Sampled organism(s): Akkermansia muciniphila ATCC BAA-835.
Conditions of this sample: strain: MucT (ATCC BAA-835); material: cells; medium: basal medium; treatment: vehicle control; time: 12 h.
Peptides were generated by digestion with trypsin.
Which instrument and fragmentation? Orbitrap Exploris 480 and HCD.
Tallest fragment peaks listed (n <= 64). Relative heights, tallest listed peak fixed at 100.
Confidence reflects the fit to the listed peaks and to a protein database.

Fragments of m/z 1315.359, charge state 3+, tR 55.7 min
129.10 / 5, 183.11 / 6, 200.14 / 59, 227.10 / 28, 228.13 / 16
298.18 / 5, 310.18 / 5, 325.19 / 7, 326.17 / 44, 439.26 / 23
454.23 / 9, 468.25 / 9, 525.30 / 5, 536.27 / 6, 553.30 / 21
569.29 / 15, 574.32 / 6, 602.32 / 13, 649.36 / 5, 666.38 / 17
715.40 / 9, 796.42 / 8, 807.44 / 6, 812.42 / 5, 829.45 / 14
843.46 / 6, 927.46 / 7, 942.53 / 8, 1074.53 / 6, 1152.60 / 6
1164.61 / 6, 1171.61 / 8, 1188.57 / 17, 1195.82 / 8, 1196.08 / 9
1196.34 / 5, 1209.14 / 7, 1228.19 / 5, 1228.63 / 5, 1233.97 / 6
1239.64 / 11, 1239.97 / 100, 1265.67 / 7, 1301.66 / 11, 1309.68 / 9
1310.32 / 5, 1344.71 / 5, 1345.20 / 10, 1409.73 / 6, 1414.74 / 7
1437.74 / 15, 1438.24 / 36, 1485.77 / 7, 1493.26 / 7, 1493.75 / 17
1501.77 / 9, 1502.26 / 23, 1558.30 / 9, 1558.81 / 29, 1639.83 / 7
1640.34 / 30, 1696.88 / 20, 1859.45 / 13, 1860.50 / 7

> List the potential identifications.
* NLPEVLYLQGEAYLKQNELDKALINFMNITGTYK 99%

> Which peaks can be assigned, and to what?
129.10 y1-H2O; 200.14 a2; 227.10 internal PE; 228.13 b2; 310.18 y2; 325.19 b3; 326.17 internal PEV; 439.26 internal LPEV; 454.23 b4; 468.25 y4; 525.30 a5; 536.27 b5-NH3; 553.30 b5; 569.29 y5; 602.32 internal PEVLY; 649.36 b6-NH3; 666.38 b6; 715.40 internal PEVLYL; 796.42 y7; 807.44 y14²⁺; 812.42 b7-NH3; 829.45 b7; 927.46 y8; 942.53 b8; 1074.53 y9; 1188.57 y10; 1239.64 y32³⁺; 1265.67 b22²⁺; 1301.66 y11; 1309.68 parent-NH3³⁺; 1344.71 y23²⁺; 1345.20 y23²⁺ iso1; 1414.74 y12; 1437.74 y25²⁺; 1438.24 y25²⁺ iso1; 1485.77 y13; 1493.26 y26-NH3²⁺; 1493.75 y26-NH3²⁺ iso1; 1501.77 y26²⁺; 1502.26 y26²⁺ iso1; 1558.30 y27²⁺; 1558.81 y27²⁺ iso1